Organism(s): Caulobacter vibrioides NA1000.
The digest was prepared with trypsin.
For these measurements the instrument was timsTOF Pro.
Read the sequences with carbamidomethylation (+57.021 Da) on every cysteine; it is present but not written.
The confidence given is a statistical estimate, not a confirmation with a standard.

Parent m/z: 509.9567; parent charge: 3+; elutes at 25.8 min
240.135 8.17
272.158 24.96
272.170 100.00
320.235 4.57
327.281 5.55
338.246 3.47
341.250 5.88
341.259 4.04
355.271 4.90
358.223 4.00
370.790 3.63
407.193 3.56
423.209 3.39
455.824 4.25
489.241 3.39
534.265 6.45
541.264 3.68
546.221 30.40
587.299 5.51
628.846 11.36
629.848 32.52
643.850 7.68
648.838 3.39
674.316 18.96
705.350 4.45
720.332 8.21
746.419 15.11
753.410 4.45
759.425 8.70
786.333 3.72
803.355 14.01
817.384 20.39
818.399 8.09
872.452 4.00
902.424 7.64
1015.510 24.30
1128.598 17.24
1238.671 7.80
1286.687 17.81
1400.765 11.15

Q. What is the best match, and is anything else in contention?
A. KLLVEKPGEFDPR (99%)

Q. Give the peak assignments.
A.
272.170 → y(2)
534.265 → y(4)
720.332 → y(6)
817.384 → y(7)
587.299 → y(10)^2
1286.687 → y(11)
643.850 → y(11)^2
355.271 → b(3)
628.846 → b(11)^2
338.246 → b(3)-NH3
1238.671 → b(11)-H2O
327.281 → a(3)
546.221 → internal PGEFD

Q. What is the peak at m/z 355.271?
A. m/z 355.271: b(3), the first 3 residues (KLL), charge 1+.

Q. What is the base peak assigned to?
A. m/z 272.170 is due to y(2), that is, the last 2 residues (PR), charge 1+.

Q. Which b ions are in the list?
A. b3 and b11.

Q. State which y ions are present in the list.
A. y2, y4, y6, y7, y10 and y11.